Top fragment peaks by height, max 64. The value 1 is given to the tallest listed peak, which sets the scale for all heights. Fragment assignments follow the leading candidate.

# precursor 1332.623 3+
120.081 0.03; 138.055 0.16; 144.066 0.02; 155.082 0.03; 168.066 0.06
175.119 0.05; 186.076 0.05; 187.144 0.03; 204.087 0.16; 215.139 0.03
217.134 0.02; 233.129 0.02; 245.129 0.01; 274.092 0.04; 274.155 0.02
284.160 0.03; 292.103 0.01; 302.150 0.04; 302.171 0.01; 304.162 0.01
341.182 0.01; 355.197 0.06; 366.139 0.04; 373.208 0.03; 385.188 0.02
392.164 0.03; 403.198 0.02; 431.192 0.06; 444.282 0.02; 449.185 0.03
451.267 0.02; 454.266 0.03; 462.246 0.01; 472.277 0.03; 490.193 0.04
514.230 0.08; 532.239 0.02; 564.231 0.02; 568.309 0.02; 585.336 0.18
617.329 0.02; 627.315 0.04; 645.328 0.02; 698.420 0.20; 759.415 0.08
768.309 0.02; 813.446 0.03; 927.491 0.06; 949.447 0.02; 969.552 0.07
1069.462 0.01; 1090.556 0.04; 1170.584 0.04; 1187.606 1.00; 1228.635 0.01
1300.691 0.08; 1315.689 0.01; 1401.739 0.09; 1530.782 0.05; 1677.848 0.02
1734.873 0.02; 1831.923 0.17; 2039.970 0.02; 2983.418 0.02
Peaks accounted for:
175.12,y1 +R
304.16,y2 +E
585.34,y5 +PAL
698.42,y6 +L
813.45,y7 +D
927.49,y8 +N
1090.56,y9 +Y
1187.61,y10 +P
1300.69,y11 +I
1401.74,y12 +T
1530.78,y13 +E
1677.85,y14 +F
1734.87,y15 +G
1831.92,y16 +P
215.14,b2 +TL
302.17,b3 +S
373.21,b4 +A
472.28,b5 +V
949.45,b10
568.31,y5-NH3
1170.58,y10-NH3
2983.42,y27-CH4SO
284.16,b3-H2O
355.20,b4-H2O
454.27,b5-H2O
187.14,a2
444.28,a5
155.08,internal-GP
217.13,internal-PF-CO
245.13,internal-PF
302.15,internal-FGP
392.16,internal-PFM[+15.9949]
431.19,internal-PGFE
449.19,internal-GPFM[+15.9949]
490.19,internal-PYND
532.24,internal-PGFET
564.23,internal-PTSYD
645.33,internal-PGFETI
120.08,imm(F)
Plausible peptides:
1. TLSAVSSSTDPTSYDGFGPFM[+15.9949]PGFETIPYNDLPALER (80%)
2. TLSAVSSSTDP[+15.9949]TSYDGFGPFMPGFETIPYNDLPALER (5%)
3. TLSAVSSSTDPTSYDGFGP[+15.9949]FMPGFETIPYNDLPALER (5%)
These differ only in where the modification sits.
Source protein: Ornithine aminotransferase, mitochondrial (Oat, P04182); Organism: Rattus norvegicus; Precursor neutral mass: 3994.847 Da

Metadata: Taxon: Rattus norvegicus. Conditions of this sample: material: hippocampus; time: young adult (8 weeks old at start); tmt mix: ethanol gavage and water gavage rats; fraction: 16. The proteins had been digested by trypsin. Acquired on Q Exactive HF.